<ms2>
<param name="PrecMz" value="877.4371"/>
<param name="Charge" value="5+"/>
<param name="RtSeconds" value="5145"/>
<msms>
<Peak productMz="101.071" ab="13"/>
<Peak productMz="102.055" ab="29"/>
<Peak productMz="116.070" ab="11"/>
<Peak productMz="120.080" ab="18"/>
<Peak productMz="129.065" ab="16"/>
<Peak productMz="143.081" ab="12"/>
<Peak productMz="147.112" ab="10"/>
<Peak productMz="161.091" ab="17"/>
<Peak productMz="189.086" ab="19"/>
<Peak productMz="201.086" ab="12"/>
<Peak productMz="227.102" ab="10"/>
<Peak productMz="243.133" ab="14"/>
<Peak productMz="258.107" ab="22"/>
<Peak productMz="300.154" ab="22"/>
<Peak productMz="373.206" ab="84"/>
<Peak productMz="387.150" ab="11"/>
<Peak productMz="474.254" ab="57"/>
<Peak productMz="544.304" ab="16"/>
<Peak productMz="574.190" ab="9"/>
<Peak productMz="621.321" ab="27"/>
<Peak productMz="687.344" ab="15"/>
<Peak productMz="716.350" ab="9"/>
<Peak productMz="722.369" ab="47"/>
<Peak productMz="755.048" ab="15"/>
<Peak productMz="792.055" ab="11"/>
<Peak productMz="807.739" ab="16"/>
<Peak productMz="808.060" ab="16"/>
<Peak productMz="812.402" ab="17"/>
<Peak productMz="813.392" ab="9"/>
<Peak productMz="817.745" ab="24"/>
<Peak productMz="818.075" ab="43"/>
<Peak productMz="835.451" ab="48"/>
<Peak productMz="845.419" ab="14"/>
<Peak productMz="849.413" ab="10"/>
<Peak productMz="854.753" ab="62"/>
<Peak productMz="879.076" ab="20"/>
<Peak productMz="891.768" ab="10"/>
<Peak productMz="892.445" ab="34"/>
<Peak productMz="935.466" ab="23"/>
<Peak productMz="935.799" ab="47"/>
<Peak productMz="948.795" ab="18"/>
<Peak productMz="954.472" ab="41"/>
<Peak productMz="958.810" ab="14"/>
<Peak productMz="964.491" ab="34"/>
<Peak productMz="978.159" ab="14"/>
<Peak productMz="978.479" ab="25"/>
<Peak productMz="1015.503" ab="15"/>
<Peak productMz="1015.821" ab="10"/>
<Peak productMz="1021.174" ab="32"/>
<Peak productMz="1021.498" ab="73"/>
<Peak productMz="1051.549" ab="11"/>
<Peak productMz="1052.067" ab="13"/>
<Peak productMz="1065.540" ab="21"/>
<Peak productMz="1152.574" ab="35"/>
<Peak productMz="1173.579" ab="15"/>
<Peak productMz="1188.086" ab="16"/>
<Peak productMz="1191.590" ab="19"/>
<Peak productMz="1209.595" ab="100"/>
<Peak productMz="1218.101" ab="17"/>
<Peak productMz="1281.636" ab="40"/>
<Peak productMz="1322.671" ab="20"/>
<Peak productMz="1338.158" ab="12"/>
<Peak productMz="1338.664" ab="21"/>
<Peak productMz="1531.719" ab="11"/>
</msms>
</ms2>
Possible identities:
1. STPGLRPQHLSGLEMIRDLC(+57.02)DGQLEGAEIGSTEITFTPEK (90%)
Mods: carbamidomethylation on C20; Precursor mass error: -0.7 ppm; Matched intensity: 68%; Bond coverage: 19 of 39
Peak assignments:
mz,ion
147.112,y1+
373.206,y3+
474.254,y4+
621.321,y5+
722.369,y6+
835.451,y7+
964.491,y8+
1065.540,y9+
1152.574,y10+
1209.595,y11+
1322.671,y12+
189.086,b2+
544.304,b10++
1051.549,b19++
1281.636,b23++
854.753,b23+++
1338.158,b24++
892.445,b24+++
935.466,b25+++
954.472,b26+++
978.159,b27+++
1021.174,b28+++
1191.590,y11-H2O+
161.091,a2+
129.065,int GA
201.086,int AE
227.102,int PE
243.133,int LE
258.107,int EGA
300.154,int GLE
387.150,int EGAE
101.071,imm(Q)
102.055,imm(E)
120.080,imm(F)
935.799,b25+++ M+1
1338.664,b24++ M+1

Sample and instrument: The material is from Homo sapiens. Sample details: extract: whole proteome; method: triplex SILAC (light/medium/heavy), basic reversed-phase fractionation, Q Exactive; silac mix: light lenalidomide 1 uM, medium lenalidomide 10 uM, heavy DMSO; fraction: 13. Cleavage enzyme: trypsin. Fragmentation by HCD.